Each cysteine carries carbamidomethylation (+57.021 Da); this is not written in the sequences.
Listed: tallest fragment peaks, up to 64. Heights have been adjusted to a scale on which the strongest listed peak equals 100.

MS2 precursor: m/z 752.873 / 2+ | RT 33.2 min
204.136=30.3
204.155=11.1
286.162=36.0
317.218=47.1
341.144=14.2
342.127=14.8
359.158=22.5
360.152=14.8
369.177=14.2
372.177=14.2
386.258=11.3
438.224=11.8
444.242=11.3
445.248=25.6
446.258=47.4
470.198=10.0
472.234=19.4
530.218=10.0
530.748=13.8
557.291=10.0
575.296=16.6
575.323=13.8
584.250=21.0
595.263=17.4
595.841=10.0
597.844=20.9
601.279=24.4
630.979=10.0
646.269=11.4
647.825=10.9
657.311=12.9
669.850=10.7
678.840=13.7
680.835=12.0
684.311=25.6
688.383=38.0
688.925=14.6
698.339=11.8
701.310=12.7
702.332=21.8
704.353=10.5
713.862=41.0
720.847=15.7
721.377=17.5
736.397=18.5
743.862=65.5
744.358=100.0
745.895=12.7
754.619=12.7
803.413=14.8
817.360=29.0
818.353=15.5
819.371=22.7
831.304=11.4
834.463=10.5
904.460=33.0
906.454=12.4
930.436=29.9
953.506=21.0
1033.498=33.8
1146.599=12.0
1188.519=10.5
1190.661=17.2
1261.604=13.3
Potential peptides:
* KDDIETDIEELGK - near certain, 99%
Modified residues: none; Calculated mass: 1503.7304 Da; Matched intensity: 55%; Protein match: Diaminopimelate decarboxylase (lysA, A0ABY0LP54); Location: 248-260; Precursor neutral mass: 1503.731 Da; Residues whose order the peaks leave open: K1-D2, G12-K13
Explained peaks: 204.136 = y2 | 317.218 = y3 | 341.144 = b3-H2O | 342.127 = b3-NH3 | 359.158 = b3 | 372.177 = internal IEE | 444.242 = a4 | 446.258 = y4 | 472.234 = b4 | 557.291 = y5-H2O | 575.296 = y5 | 584.250 = b5-NH3 | 601.279 = b5 | 684.311 = b6-H2O | 688.383 = y6 | 702.332 = b6 | 743.862 = prec-H2O++ | 744.358 = prec-NH3++ | 803.413 = y7 | 817.360 = b7 | 904.460 = y8 | 930.436 = b8 | 1033.498 = y9 | 1146.599 = y10 | 1188.519 = b10 | 1261.604 = y11

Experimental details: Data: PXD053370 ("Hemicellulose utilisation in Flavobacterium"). Derived from Flavobacterium sp. F52. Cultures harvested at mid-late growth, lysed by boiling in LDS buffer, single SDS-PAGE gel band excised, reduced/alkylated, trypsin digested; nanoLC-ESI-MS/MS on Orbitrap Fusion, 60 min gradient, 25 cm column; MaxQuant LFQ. Sample conditions: material: whole cells; medium: minimal A medium with glucose. Enzyme used for proteolysis: trypsin. What were the spectra measured on? Orbitrap Fusion.